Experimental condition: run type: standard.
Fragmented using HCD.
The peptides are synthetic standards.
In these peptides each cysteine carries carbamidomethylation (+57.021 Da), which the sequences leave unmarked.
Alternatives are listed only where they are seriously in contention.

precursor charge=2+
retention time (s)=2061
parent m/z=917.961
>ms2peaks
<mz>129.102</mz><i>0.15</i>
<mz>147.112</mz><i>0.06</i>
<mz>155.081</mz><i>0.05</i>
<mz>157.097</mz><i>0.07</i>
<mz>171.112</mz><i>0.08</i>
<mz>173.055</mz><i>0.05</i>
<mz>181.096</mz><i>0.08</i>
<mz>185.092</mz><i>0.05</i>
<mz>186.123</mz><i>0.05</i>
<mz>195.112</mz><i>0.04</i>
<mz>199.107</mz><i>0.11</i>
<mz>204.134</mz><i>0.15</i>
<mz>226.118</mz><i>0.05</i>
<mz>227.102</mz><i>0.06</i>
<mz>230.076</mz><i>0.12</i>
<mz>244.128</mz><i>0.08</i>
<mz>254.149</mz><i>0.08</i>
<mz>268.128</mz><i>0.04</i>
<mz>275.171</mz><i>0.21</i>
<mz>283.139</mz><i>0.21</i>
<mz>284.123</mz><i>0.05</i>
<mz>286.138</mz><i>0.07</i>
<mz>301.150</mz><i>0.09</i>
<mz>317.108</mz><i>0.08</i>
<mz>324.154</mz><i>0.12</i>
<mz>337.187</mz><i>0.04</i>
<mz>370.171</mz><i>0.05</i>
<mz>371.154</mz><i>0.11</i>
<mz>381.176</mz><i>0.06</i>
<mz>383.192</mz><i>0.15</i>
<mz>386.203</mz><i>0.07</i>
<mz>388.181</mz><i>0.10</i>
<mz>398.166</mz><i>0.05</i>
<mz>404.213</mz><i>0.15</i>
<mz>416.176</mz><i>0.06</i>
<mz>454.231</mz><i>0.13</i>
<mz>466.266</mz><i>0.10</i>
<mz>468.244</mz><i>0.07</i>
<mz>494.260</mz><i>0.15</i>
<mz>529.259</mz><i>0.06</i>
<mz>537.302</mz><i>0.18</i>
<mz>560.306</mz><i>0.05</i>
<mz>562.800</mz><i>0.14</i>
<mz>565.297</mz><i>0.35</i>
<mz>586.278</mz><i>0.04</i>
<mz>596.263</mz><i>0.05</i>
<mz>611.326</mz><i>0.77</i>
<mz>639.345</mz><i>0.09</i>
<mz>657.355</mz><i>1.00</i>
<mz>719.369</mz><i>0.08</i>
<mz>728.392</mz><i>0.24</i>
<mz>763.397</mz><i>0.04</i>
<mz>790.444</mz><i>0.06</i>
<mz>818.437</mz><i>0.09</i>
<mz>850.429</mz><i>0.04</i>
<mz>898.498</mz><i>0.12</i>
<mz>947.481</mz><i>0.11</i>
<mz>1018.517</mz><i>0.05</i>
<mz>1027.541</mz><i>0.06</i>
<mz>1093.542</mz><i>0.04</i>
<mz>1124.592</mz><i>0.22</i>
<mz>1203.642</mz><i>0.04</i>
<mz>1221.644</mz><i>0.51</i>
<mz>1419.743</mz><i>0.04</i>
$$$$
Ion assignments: y1-H2O 129.102, y1 147.112, int. PG 155.081, int. GV 157.097, int. GL 171.112, b2 173.055, int. PT-H2O 181.096, int. SP 185.092, y2-H2O 186.123, int. PP 195.112, int. PT 199.107, y2 204.134, int. APG 226.118, int. PE 227.102, b3 230.076, int. GVS 244.128, int. PGV 254.149, int. SPT-H2O 268.128, y3 275.171, int. PEG 284.123, int. SPT 286.138, int. PPE 324.154, int. PPEG 381.176, int. SPTP 383.192, y4-H2O 386.203, a5 388.181, b5-H2O 398.166, y4 404.213, b5 416.176, int. PGVEA 454.231, int. PEGLA 468.244, int. PPEGL 494.260, y6 560.306, y12++ 562.800, int. PPEGLA 565.297, b7-H2O 596.263, y13++ 611.326, y7-H2O 639.345, y7 657.355, y8 728.392, y10 898.498, y11 1027.541, y12 1124.592, y13-H2O 1203.642, y13 1221.644, y15 1419.743
Suggested sequence: GDGVSPTPPEGLAPGVEAGK
Reliability: 99%
Modifications: none
Molecular formula: C79H127N21O29
Monoisotopic mass: 1833.9109 Da
Residues whose order the peaks leave open: G1-D2, V4-S5, P6-T7, G11-L12, G15-V16